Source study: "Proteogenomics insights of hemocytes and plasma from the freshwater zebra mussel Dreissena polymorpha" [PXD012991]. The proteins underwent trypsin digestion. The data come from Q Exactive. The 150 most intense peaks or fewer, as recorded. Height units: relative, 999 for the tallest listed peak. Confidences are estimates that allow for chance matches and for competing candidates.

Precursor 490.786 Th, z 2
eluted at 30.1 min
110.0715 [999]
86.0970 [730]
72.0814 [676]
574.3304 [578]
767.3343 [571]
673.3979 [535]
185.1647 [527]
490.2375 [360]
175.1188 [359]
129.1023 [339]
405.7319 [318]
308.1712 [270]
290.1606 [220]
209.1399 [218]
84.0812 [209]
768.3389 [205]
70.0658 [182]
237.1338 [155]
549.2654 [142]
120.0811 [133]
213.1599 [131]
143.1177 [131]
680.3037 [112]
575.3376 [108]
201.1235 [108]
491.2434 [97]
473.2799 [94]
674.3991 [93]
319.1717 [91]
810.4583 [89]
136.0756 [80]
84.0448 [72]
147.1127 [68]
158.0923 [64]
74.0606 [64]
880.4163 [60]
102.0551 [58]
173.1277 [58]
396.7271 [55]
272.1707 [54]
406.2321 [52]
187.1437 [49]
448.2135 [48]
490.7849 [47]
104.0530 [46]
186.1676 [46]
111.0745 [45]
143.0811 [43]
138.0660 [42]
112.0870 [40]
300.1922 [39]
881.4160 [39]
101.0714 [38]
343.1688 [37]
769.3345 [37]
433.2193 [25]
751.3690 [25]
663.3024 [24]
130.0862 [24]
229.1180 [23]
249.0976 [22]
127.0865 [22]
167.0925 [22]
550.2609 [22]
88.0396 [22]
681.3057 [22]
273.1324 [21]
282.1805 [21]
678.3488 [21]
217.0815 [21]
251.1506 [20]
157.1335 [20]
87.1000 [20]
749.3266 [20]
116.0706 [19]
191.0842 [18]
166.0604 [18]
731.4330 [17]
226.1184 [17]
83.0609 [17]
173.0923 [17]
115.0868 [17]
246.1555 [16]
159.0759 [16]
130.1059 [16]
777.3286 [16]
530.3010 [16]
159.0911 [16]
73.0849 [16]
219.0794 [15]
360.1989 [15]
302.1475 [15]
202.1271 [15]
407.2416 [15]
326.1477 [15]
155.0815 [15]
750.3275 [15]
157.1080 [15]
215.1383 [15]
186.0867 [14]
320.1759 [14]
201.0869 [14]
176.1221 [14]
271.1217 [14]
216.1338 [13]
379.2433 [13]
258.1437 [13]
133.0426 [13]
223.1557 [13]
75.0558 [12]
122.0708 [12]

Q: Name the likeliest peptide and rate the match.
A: GIHVTINAR - secure

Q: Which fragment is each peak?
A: immonium H at 110.0715 | immonium L/I at 86.0970 | immonium V at 72.0814 | y5 at 574.3304 | y6 at 673.3979 | y1 at 175.1188 | y7 2+ at 405.7319 | b3 at 308.1712 | b3-H2O at 290.1606 | int(HV-CO) at 209.1399 | int(HV) at 237.1338 | a2 at 143.1177 | y5 isotope at 575.3376 | int(VT) at 201.1235 | y4 at 473.2799 | y6 isotope at 674.3991 | y7 at 810.4583 | y1-NH3 at 158.0923 | immonium T at 74.0606 | int(VT-CO) at 173.1277 | y7-H2O 2+ at 396.7271 | y7 2+ isotope at 406.2321 | int(TI-CO) at 187.1437 | parent 2+ at 490.7849 | immonium H isotope at 111.0745 | immonium R-NH3 at 112.0870 | y3-NH3 at 343.1688 | int(IH) at 251.1506 | immonium L/I isotope at 87.1000 | y2 at 246.1555 | immonium V isotope at 73.0849 | y3 at 360.1989 | int(VT) isotope at 202.1271 | b4 at 407.2416 | y1-H2O at 157.1080 | int(TI) at 215.1383 | int(NA) at 186.0867 | y1 isotope at 176.1221 | a4 at 379.2433 | int(IH-CO) at 223.1557
Likely interfering peptide: VLSMTEGSR (2+), giving b2 at 213.1599 | b3 at 300.1922 | y3 at 319.1717 | y4 at 448.2135 | y5 at 549.2654 | y6 at 680.3037 | y7 at 767.3343 | y8 at 880.4163